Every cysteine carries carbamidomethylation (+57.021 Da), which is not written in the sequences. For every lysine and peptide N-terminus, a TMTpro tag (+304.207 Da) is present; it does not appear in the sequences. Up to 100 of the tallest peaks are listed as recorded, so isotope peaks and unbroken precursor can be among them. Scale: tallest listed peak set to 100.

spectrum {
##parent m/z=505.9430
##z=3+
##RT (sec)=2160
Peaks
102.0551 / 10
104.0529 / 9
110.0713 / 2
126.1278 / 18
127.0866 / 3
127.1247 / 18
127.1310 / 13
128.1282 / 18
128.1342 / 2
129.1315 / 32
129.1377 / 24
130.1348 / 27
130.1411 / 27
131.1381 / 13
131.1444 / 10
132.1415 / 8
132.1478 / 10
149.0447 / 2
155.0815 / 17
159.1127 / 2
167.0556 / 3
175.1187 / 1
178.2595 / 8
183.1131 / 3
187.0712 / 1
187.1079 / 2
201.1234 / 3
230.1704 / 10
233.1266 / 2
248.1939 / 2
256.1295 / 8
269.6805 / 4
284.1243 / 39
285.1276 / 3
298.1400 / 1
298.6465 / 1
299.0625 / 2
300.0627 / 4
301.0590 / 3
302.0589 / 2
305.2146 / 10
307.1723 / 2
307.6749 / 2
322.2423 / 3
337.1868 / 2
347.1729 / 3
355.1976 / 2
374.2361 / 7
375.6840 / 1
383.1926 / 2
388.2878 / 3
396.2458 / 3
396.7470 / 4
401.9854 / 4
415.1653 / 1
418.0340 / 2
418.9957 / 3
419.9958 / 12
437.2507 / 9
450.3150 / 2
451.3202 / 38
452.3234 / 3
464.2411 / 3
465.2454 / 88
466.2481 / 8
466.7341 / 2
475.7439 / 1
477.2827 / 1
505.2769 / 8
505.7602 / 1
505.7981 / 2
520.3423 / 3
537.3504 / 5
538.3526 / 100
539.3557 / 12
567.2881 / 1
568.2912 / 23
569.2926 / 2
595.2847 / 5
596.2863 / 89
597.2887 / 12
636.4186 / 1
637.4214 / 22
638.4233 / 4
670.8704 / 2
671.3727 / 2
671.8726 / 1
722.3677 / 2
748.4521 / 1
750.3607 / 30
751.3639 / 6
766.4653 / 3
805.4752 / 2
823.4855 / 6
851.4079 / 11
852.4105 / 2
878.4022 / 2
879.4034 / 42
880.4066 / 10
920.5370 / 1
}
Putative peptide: CMPGEVSK, confident
Mods: only the fixed ones
Chemical formula: C52[13C]14H112N12[15N]4O19S2
Precursor mass error: -0.7 ppm
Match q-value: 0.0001
Species: Mus musculus
Observed mass: 1514.807 Da
Residues whose order the peaks leave open: none
Peaks accounted for:
- y(2), 538.3526
- b(2), 596.2863
- b(1), 465.2454
- b(5), 879.4034
- internal PGE, 284.1243
- y(1), 451.3202
- reporter ion, 129.1315
- b(4), 750.3607
- reporter ion, 130.1348
- reporter ion, 130.1411
- reporter ion, 129.1377
- a(2), 568.2912
- y(3), 637.4214
- reporter ion, 126.1278
- reporter ion, 127.1247
- reporter ion, 128.1282
- internal PG, 155.0815
- reporter ion, 127.1310
- reporter ion, 131.1381
- b(2) isotope, 597.2887
- y(2) isotope, 539.3557
- a(5), 851.4079
- Imm-E, 102.0551
- reporter ion, 132.1478
- cleaved tag, 305.2146
- reporter ion, 131.1444
- b(5) isotope, 880.4066
- Imm-M, 104.0529
- a(1), 437.2507
- reporter ion, 132.1415
- b(1) isotope, 466.2481
- y(5), 823.4855
- b(4) isotope, 751.3639
- y(2)^2+, 269.6805
- y(3) isotope, 638.4233
- y(1) isotope, 452.3234
- y(4), 766.4653
- internal PGE isotope, 285.1276
- y(2)-H2O, 520.3423
- internal PG-CO, 127.0866
- internal VS, 187.1079
- a(4), 722.3677
- a(2) isotope, 569.2926
- y(5)-H2O, 805.4752
- internal PGEV, 383.1926
- a(5) isotope, 852.4105
- reporter ion, 128.1342
- internal VS-CO, 159.1127
- y(4)-H2O, 748.4521
- internal GE, 187.0712
- y(6), 920.5370
- internal MPGE, 415.1653

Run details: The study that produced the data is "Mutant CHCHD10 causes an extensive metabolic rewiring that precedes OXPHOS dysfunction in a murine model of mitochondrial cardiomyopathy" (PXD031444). Sample source (organism): Mus musculus. The sample: material: heart. Peptides were produced with trypsin as the protease. MS2 spectra: HCD, acquired on Orbitrap Fusion Lumos.